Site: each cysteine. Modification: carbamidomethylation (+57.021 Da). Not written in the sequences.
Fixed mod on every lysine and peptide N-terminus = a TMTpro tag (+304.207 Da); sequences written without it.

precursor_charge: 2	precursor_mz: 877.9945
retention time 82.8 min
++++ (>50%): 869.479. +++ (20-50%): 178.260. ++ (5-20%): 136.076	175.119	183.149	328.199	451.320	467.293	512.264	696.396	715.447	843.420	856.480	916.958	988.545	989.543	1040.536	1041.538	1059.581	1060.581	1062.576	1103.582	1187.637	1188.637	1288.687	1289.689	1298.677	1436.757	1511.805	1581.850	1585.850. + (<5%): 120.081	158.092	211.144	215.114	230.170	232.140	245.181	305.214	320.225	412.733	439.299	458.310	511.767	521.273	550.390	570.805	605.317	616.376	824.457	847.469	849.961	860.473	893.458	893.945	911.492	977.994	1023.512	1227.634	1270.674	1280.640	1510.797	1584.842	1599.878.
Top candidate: LPHN(+0.98)GSTGSTPLLR
Probability: 0.60
Other contenders: HM(+15.99)SAHRVLGSLAR [0.15]
The evidence is split between these peptides.
Neutral mass: 1753.974 Da
Peak assignments (first sequence):
158.092 y1-NH3
175.119 y1
305.214 whole tag
824.457 b5
869.479 parent-NH3^2
911.492 b6
988.545 y10
1103.582 y11

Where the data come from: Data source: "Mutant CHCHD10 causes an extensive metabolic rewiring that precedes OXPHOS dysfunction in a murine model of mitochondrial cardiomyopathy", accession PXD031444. Taxonomy: Mus musculus. Peptides were produced with trypsin as the protease. The fragmentation method was HCD, and the measurements were made on Orbitrap Fusion Lumos.